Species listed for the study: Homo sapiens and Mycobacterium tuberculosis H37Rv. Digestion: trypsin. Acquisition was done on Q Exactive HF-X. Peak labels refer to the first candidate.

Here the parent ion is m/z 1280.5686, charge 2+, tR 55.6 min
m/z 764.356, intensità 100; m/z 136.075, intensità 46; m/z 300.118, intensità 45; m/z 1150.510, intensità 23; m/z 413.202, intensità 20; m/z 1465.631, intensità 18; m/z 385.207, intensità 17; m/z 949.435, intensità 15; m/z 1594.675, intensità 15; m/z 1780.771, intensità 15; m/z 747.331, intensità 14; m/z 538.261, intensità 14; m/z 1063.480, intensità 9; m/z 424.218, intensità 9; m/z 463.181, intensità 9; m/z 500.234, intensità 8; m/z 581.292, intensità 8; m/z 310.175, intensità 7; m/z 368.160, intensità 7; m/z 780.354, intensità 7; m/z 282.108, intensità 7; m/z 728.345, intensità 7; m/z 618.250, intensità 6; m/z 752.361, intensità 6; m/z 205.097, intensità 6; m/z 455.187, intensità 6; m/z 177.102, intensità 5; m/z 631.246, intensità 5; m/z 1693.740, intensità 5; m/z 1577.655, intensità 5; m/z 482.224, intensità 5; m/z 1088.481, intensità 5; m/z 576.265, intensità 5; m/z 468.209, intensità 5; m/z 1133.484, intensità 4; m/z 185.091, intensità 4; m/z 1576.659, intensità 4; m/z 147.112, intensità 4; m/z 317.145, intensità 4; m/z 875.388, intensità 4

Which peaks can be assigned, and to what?
y1 147.112, y2 310.175, y3 424.218, y4 538.261, y6 764.356, y8 949.435, y9 1063.480, y10 1150.510, y12 1465.631, y13 1594.675, y14 1693.740, y15 1780.771, b2 205.097, b3 368.160, b7 780.354, y6-NH3 747.331, y7-NH3 875.388, y10-NH3 1133.484, y13-H2O 1576.659, y13-NH3 1577.655, y19-NH3 2+ 1088.481, a2 177.102, a7 752.361, internal-PS 185.091, internal-PSD-H2O 282.108, internal-PSD 300.118, internal-PSDI 413.202, internal-PENN 455.187, internal-YPSD 463.181, internal-PSDIS 500.234, internal-PENNY 618.250, imm Y 136.075

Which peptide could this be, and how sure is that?
GFYPSDISVEWESNGQPENNYK (99%)

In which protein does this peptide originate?
Immunoglobulin heavy constant gamma 2 (IGHG2, P01859, Homo sapiens), residues 250 to 271.

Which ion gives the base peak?
The peak at m/z 764.356 comes from y6, that is, the last 6 residues (PENNYK), charge 1+.

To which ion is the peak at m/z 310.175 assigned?
Ion: y2. m/z: 310.175. Corresponds to the last 2 residues (YK), charge 1+.